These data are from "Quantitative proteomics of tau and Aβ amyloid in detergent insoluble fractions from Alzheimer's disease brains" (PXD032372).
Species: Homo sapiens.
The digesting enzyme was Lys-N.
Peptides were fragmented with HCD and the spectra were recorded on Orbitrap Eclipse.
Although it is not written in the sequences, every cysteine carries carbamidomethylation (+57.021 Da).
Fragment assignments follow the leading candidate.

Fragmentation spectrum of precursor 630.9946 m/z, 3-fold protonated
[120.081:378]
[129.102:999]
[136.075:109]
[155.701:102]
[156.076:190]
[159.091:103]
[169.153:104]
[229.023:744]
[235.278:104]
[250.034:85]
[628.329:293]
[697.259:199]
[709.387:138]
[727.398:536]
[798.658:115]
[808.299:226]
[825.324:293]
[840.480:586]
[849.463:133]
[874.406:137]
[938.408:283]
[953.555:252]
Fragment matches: 697.259: y5, 825.324: y6 +Q, 938.408: y7 +L, 628.329: b6, 727.398: b7 +V, 840.480: b8 +L, 953.555: b9 +L, 129.102: y1-H2O, 808.299: y6-NH3, 874.406: y7-CH4SO, 709.387: b7-H2O
Call: KSDPSIVLLLQCDM[+15.9949]QK (prob. 90%)
Mods: oxidation on M14
Chemical formula: C80H139N21O27S2
Mass error: +1.5 ppm
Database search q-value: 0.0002
Protein match: Hippocalcin-like protein 4 (HPCAL4, Q9UM19)
Neutral mass: 1889.962 Da
Residues whose order the peaks leave open: K1-I6, C12-K16